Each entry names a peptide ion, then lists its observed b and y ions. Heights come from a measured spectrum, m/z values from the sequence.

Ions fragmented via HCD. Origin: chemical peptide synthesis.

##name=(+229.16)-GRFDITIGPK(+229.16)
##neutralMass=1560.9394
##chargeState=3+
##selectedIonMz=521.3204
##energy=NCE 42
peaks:
222.150[11.0%] [b2 2+]
237.168[10.0%] [y2 2+]
353.198[100.0%] [b4 2+]
376.276[64.0%] [y1]
409.740[5.0%] [b5 2+]
443.293[4.0%] [b2]
460.264[9.0%] [b6 2+]
473.328[29.0%] [y2]
516.806[2.0%] [b7 2+]
530.350[51.0%] [y3]
545.316[13.0%] [b8 2+]
643.434[11.0%] [y4]
705.388[14.0%] [b4]
744.482[7.0%] [y5]
818.472[4.0%] [b5]
857.566[6.0%] [y6]
919.520[6.0%] [b6]
1089.625[4.0%] [b8]

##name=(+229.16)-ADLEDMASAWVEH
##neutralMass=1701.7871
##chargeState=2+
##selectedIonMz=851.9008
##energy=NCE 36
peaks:
156.077[100.0%] [y1]
285.119[25.0%] [y2]
301.207[6.0%] [b1]
384.188[12.0%] [y3]
416.234[23.0%] [b2]
529.318[8.0%] [b3]
570.267[4.0%] [y4]
641.304[1.0%] [y5]
658.361[12.0%] [b4]
728.336[1.0%] [y6]
773.388[56.0%] [b5]
904.428[19.0%] [b6]
975.465[16.0%] [b7]
1062.497[18.0%] [b8]
1133.535[23.0%] [b9]
1319.614[6.0%] [b10]
1418.682[2.0%] [b11]
1547.725[1.0%] [b12]

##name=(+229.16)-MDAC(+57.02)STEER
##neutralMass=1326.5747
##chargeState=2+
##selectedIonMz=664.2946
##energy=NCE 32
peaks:
175.119[74.0%] [y1]
304.162[100.0%] [y2]
361.211[15.0%] [b1]
476.238[87.0%] [b2]
547.275[11.0%] [b3]
707.305[18.0%] [b4]
852.352[88.0%] [y7]
895.385[27.0%] [b6]
967.379[35.0%] [y8]
1024.428[74.0%] [b7]
1153.470[48.0%] [b8]

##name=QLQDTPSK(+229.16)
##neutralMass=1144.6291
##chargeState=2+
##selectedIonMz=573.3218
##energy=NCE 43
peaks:
242.150[16.0%] [b2]
370.208[2.0%] [b3]
376.276[61.0%] [y1]
463.308[51.0%] [y2]
560.361[100.0%] [y3]
661.408[28.0%] [y4]
776.435[11.0%] [y5]
904.494[4.0%] [y6]

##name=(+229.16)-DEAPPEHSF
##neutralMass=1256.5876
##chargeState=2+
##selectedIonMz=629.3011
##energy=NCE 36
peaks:
166.086[2.0%] [y1]
253.118[4.0%] [y2]
345.197[9.0%] [b1]
390.177[11.0%] [y3]
474.240[26.0%] [b2]
503.246[21.0%] [b7 2+]
545.277[100.0%] [b3]
546.762[11.0%] [b8 2+]
616.273[3.0%] [y5]
642.330[19.0%] [b4]
713.325[10.0%] [y6]
739.382[3.0%] [b5]
784.362[1.0%] [y7]
868.425[88.0%] [b6]

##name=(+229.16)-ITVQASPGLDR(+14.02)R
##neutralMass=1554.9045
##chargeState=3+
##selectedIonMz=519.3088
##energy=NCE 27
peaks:
173.121[100.0%] [y2 2+]
175.119[5.0%] [y1]
343.254[3.0%] [b1]
345.236[2.0%] [y2]
364.214[20.0%] [y6 2+]
407.730[5.0%] [y7 2+]
443.249[2.0%] [y8 2+]
444.302[2.0%] [b2]
460.263[1.0%] [y3]
543.370[8.0%] [b3]
556.812[1.0%] [y10 2+]
607.336[5.0%] [y11 2+]
630.368[1.0%] [y5]
671.429[5.0%] [b4]
691.404[4.0%] [b11 2+]
727.421[5.0%] [y6]
742.466[5.0%] [b5]
829.498[6.0%] [b6]
1211.683[14.0%] [b10]
1213.665[1.0%] [y11]

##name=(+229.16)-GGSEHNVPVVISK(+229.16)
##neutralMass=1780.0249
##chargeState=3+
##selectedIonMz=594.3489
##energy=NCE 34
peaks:
349.177[36.0%] [b5 2+]
376.276[7.0%] [y1]
406.198[100.0%] [b6 2+]
431.245[1.0%] [b3]
436.294[6.0%] [y6 2+]
455.733[32.0%] [b7 2+]
463.308[23.0%] [y2]
504.259[3.0%] [b8 2+]
553.793[5.0%] [b9 2+]
560.288[14.0%] [b4]
576.392[22.0%] [y3]
603.327[2.0%] [b10 2+]
675.460[22.0%] [y4]
697.347[6.0%] [b5]
774.529[6.0%] [y5]
811.390[11.0%] [b6]
871.581[45.0%] [y6]
910.458[10.0%] [b7]
970.650[2.0%] [y7]

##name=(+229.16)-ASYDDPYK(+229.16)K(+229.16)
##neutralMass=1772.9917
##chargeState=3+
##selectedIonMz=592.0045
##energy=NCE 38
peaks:
301.207[5.0%] [b1]
367.270[2.0%] [y2 2+]
376.276[7.0%] [y1]
388.239[4.0%] [b2]
448.802[1.0%] [y3 2+]
497.328[100.0%] [y4 2+]
551.303[2.0%] [b3]
554.842[8.0%] [y5 2+]
666.330[10.0%] [b4]
699.869[2.0%] [b8 2+]
737.403[3.0%] [y8 2+]
781.357[36.0%] [b5]
993.650[1.0%] [y4]

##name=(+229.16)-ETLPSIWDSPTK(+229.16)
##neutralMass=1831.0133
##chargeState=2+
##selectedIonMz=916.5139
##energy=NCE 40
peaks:
359.213[58.0%] [b1]
376.276[33.0%] [y1]
460.260[100.0%] [b2]
477.323[8.0%] [y2]
573.345[52.0%] [b3]
574.376[50.0%] [y3]
661.408[61.0%] [y4]
670.397[5.0%] [b4]
757.429[19.0%] [b5]
776.435[12.0%] [y5]
870.513[7.0%] [b6]
962.514[12.0%] [y6]
1056.593[1.0%] [b7]
1075.599[2.0%] [y7]
1162.631[2.0%] [y8]
1171.620[6.0%] [b8]
1258.652[1.0%] [b9]
1259.683[8.0%] [y9]

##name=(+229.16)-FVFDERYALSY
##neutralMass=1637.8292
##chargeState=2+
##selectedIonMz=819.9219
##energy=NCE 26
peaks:
269.113[3.0%] [y2]
377.239[8.0%] [b1]
382.197[1.0%] [y3]
476.307[7.0%] [b2]
512.277[6.0%] [b6 2+]
593.808[2.0%] [b7 2+]
623.375[3.0%] [b3]
629.327[5.0%] [b8 2+]
685.869[13.0%] [b9 2+]
729.385[14.0%] [b10 2+]
738.402[100.0%] [b4]
772.399[7.0%] [y6]
867.445[5.0%] [b5]
901.441[77.0%] [y7]
1016.468[2.0%] [y8]
1163.537[9.0%] [y9]
1257.646[1.0%] [b8]
1262.605[10.0%] [y10]

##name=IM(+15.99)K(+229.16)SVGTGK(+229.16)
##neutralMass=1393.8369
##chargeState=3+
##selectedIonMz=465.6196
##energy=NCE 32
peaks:
261.127[5.0%] [b2]
309.696[19.0%] [b3 2+]
353.212[15.0%] [b4 2+]
376.276[13.0%] [y1]
433.297[16.0%] [y2]
534.345[14.0%] [y3]
567.866[23.0%] [y7 2+]
591.366[100.0%] [y4]
618.385[4.0%] [b3]
641.384[9.0%] [y8 2+]
690.435[6.0%] [y5]
777.467[5.0%] [y6]

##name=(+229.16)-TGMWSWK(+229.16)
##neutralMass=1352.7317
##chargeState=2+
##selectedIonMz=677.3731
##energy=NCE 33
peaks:
331.218[61.0%] [b1]
376.276[100.0%] [y1]
388.239[36.0%] [b2]
519.280[64.0%] [b3]
562.355[46.0%] [y2]
649.387[68.0%] [y3]
705.359[36.0%] [b4]
792.391[27.0%] [b5]
835.466[32.0%] [y4]
966.507[7.0%] [y5]
978.471[9.0%] [b6]
1023.528[22.0%] [y6]

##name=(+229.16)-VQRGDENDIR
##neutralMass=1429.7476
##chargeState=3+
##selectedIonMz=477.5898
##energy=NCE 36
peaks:
175.119[34.0%] [y1]
288.203[99.0%] [y2]
307.203[3.0%] [b3 2+]
329.239[7.0%] [b1]
393.227[17.0%] [b5 2+]
403.230[2.0%] [y3]
457.297[5.0%] [b2]
457.748[6.0%] [b6 2+]
514.770[11.0%] [b7 2+]
517.273[3.0%] [y4]
551.765[2.0%] [y9 2+]
572.283[100.0%] [b8 2+]
628.825[2.0%] [b9 2+]
646.315[6.0%] [y5]
761.342[2.0%] [y6]
818.364[4.0%] [y7]